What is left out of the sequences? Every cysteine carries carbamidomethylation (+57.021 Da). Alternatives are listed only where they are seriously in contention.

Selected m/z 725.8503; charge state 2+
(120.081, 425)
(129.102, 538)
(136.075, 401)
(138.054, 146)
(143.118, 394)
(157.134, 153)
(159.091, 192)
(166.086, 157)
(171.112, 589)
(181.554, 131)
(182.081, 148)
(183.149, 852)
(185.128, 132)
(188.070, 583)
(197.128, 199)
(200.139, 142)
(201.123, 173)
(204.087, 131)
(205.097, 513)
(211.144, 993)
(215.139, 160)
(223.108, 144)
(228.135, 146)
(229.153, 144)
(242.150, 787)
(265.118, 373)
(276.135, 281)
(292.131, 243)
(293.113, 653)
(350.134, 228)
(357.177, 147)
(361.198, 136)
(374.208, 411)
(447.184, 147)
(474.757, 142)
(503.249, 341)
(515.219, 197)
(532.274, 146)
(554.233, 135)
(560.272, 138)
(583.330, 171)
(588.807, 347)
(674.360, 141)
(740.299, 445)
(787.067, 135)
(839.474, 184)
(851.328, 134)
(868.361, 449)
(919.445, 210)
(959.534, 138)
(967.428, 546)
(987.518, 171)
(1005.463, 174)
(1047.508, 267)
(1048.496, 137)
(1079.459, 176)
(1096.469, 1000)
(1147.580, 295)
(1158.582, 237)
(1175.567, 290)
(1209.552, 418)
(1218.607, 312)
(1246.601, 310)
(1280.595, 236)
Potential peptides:
1. GLAIEVQGEQQAW and a sodium ion in place of a proton (+21.982 Da), position not fixed by the fragments, 90%
Protein's organism: Homo sapiens
Measured neutral mass: 1449.686 Da
Assigned peaks: 143.118 is a2 | 159.091 is immonium W | 171.112 is b2 | 205.097 is y1 | 242.150 is b3 | 276.135 is y2 | 357.177 is int EVQ | 515.219 is y4-NH3 | 740.299 is y6 | 851.328 is y7-NH3 | 868.361 is y7 | 919.445 is b9 | 967.428 is y8 | 1047.508 is b10 | 1096.469 is y9 | 1147.580 is a11 | 1175.567 is b11 | 1209.552 is y10 | 1218.607 is a12 | 1246.601 is b12 | 1280.595 is y11

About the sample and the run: Sample organism: Homo sapiens. Peptides were produced with chymotrypsin as the protease. These are HCD spectra acquired on Orbitrap Eclipse.